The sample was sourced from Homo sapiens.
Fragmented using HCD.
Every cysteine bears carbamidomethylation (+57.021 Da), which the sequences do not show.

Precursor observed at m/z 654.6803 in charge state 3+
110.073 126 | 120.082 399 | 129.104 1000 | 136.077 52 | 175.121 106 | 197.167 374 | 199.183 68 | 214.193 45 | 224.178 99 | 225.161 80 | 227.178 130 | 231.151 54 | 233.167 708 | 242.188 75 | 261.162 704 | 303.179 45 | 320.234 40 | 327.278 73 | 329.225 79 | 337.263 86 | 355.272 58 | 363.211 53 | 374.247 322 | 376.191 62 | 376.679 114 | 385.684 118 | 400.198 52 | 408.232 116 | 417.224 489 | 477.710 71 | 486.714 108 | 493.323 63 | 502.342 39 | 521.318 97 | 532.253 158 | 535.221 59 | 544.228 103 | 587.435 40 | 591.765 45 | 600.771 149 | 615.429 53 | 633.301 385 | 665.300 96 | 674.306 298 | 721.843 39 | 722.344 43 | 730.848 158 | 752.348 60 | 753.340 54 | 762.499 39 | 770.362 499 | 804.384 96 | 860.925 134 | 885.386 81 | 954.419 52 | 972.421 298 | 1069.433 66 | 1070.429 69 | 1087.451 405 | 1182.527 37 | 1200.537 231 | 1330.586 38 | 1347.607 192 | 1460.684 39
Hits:
- KILFIFIDSDHTDNQR: secure
Molecular formula: C88H136N24O27 | Calculated mass: 1961.0007 Da | Intensity explained: 83% | Bond coverage: 14 of 15 | Protein: Protein disulfide-isomerase (P4HB, P07237) | Observed mass: 1961.019 Da
Marked peaks:
110.073 imm. H
120.082 imm. F
175.121 y1
199.183 internal IL-CO
214.193 a2
224.178 b2-H2O
225.161 b2-NH3
227.178 internal IL
233.167 internal LF-CO
242.188 b2
261.162 internal LF
303.179 y2
327.278 a3
337.263 b3-H2O
355.272 b3
374.247 internal ILF
376.191 internal FID
376.679 y6-H2O 2+
385.684 y6 2+
400.198 y3-NH3
408.232 internal FIF
417.224 y3
477.710 y8-H2O 2+
486.714 y8 2+
502.342 b4
521.318 internal LFIF
532.253 y4
535.221 y9-H2O 2+
544.228 y9 2+
587.435 a5
591.765 y10-H2O 2+
600.771 y10 2+
615.429 b5
633.301 y5
665.300 y11-H2O 2+
674.306 y11 2+
721.843 y12-H2O 2+
722.344 y12-H2O 2+ M+1
730.848 y12 2+
752.348 y6-H2O
753.340 y6-NH3
762.499 b6
770.362 y6
804.384 y13 2+
860.925 y14 2+
885.386 y7
954.419 y8-H2O
972.421 y8
1069.433 y9-H2O
1070.429 y9-NH3
1087.451 y9
1182.527 y10-H2O
1200.537 y10
1330.586 y11-NH3
1347.607 y11
1460.684 y12